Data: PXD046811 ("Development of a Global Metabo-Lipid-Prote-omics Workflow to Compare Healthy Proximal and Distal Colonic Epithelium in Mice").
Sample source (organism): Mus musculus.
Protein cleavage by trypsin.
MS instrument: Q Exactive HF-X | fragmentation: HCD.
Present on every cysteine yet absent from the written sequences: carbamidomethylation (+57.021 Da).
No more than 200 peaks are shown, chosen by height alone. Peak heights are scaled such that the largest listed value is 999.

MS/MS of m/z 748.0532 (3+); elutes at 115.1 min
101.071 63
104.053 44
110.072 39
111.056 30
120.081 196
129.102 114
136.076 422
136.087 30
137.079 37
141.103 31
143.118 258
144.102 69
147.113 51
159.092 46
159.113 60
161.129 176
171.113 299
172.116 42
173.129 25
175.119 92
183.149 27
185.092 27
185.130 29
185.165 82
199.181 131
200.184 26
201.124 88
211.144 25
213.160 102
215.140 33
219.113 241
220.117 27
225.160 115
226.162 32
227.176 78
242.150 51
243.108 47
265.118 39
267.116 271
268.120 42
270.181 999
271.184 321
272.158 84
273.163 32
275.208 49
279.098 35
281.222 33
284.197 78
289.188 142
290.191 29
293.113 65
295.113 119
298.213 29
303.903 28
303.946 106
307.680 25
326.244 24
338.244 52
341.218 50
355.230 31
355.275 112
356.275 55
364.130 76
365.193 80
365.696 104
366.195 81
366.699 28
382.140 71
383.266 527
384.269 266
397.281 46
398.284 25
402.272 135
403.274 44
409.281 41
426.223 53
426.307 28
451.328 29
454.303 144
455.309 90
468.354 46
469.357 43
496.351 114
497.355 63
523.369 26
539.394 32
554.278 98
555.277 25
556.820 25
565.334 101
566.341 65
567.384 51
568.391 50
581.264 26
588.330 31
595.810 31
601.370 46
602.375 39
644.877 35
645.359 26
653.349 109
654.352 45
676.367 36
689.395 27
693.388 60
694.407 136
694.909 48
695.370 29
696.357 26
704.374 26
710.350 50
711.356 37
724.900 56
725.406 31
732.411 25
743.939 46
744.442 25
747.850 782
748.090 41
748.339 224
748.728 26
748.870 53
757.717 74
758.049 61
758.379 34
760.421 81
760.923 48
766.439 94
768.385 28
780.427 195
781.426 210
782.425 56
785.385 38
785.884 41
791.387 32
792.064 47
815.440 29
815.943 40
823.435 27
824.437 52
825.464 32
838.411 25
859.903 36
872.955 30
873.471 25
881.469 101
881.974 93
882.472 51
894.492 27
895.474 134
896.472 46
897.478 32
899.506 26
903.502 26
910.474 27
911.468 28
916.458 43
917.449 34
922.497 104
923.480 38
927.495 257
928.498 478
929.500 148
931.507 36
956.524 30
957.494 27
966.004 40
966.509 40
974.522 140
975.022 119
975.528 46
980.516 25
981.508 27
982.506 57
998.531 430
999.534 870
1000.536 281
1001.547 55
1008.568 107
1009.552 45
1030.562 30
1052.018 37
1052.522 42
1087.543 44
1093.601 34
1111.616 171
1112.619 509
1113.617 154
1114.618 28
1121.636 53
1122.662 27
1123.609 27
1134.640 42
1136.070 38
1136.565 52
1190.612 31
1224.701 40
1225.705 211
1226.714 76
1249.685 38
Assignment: YMSVNQAAQQLLEIVQNHR, 0.99
PTMs: none | Calculated monoisotopic mass: 2241.1324 Da | Intensity explained: 18% | Bonds covered: 16 of 18 | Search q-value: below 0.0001 | Protein: Diphthine methyl ester synthase (Dph5, Q9CWQ0) | Species: Mus musculus | Order not shown by the fragments: Y1-M2, N17-H18
Annotated peaks:
175.119 y1
426.223 y3
554.278 y4
653.349 y5
766.439 y6
895.474 y7
1008.568 y8
1121.636 y9
1249.685 y10
689.395 y11²⁺
724.900 y12²⁺
760.421 y13²⁺
824.437 y14²⁺
881.469 y15²⁺
974.522 y17²⁺
295.113 b2
382.140 b3
815.440 y14-H2O²⁺
815.943 y14-NH3²⁺
872.955 y15-NH3²⁺
922.497 y16-NH3²⁺
966.004 y17-NH3²⁺
364.130 b3-H2O
267.116 a2
101.071 imm(Q)
104.053 imm(M)
110.072 imm(H)
136.076 imm(Y)
137.079 imm(Y) isotope
268.120 a2 isotope
555.277 y4 isotope
654.352 y5 isotope
725.406 y12²⁺ isotope
760.923 y13²⁺ isotope
881.974 y15²⁺ isotope
882.472 y15²⁺ 2nd isotope
896.472 y7 isotope
897.478 y7 2nd isotope
966.509 y17-NH3²⁺ isotope
975.022 y17²⁺ isotope
975.528 y17²⁺ 2nd isotope